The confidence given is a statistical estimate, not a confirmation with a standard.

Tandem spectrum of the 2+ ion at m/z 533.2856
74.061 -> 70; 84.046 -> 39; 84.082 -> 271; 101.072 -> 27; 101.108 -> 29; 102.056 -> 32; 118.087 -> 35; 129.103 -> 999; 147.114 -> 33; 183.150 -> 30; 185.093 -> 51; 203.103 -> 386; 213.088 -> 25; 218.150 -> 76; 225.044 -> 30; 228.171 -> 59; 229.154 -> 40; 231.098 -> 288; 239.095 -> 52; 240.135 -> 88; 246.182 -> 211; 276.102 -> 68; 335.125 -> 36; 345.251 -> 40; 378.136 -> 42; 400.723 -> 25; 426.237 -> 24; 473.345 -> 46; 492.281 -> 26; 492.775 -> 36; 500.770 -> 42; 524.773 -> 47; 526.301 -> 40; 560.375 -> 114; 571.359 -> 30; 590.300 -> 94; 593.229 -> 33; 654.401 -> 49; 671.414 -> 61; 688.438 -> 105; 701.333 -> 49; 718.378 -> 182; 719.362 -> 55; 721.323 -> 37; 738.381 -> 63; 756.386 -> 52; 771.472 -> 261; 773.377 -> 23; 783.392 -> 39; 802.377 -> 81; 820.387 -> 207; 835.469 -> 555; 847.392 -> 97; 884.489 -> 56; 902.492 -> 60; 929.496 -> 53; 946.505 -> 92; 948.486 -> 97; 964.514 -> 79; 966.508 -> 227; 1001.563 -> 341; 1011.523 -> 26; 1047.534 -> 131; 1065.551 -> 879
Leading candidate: TEM(+15.99)QSKVKV (99%)
PTMs: oxidation on M3
Molecular formula: C44H80N12O16S
Precursor error: +2.9 ppm
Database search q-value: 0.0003
Protein match: Transcription factor 20 (TCF20, Q9UGU0)
Precursor neutral mass: 1064.557 Da
Fragment matches:
74.061 -> 70 (a1); 84.046 -> 39 (E-H2O immonium); 84.082 -> 271 (K-NH3 immonium); 101.072 -> 27 (Q immonium); 101.108 -> 29 (K immonium); 102.056 -> 32 (E immonium); 118.087 -> 35 (y1); 129.103 -> 999 (unassigned); 147.114 -> 33 (unassigned); 183.150 -> 30 (unassigned); 185.093 -> 51 (unassigned); 203.103 -> 386 (a2); 213.088 -> 25 (b2-H2O); 218.150 -> 76 (unassigned); 225.044 -> 30 (unassigned); 228.171 -> 59 (y2-H2O); 229.154 -> 40 (y2-NH3); 231.098 -> 288 (b2); 239.095 -> 52 (unassigned); 240.135 -> 88 (unassigned); 246.182 -> 211 (y2); 276.102 -> 68 (unassigned); 335.125 -> 36 (unassigned); 345.251 -> 40 (y3); 378.136 -> 42 (b3); 400.723 -> 25 (unassigned); 426.237 -> 24 (unassigned); 473.345 -> 46 (y4); 492.281 -> 26 (unassigned); 492.775 -> 36 (unassigned); 500.770 -> 42 (unassigned); 524.773 -> 47 (precursor-NH3²⁺); 526.301 -> 40 (unassigned); 560.375 -> 114 (y5); 571.359 -> 30 (unassigned); 590.300 -> 94 (unassigned); 593.229 -> 33 (b5); 654.401 -> 49 (unassigned); 671.414 -> 61 (y6-NH3); 688.438 -> 105 (y6); 701.333 -> 49 (unassigned); 718.378 -> 182 (unassigned); 719.362 -> 55 (unassigned); 721.323 -> 37 (b6); 738.381 -> 63 (unassigned); 756.386 -> 52 (unassigned); 771.472 -> 261 (y7-CH4SO); 773.377 -> 23 (unassigned); 783.392 -> 39 (unassigned); 802.377 -> 81 (b7-H2O); 820.387 -> 207 (b7); 835.469 -> 555 (y7); 847.392 -> 97 (unassigned); 884.489 -> 56 (b8-CH4SO); 902.492 -> 60 (unassigned); 929.496 -> 53 (unassigned); 946.505 -> 92 (y8-H2O); 948.486 -> 97 (b8); 964.514 -> 79 (y8); 966.508 -> 227 (unassigned); 1001.563 -> 341 (unassigned); 1011.523 -> 26 (unassigned); 1047.534 -> 131 (unassigned); 1065.551 -> 879 (unassigned)

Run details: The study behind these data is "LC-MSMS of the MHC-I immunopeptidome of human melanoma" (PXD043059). Sampled organism(s): Homo sapiens. The peptides were measured without protease digestion. Acquisition was done on orbitrap.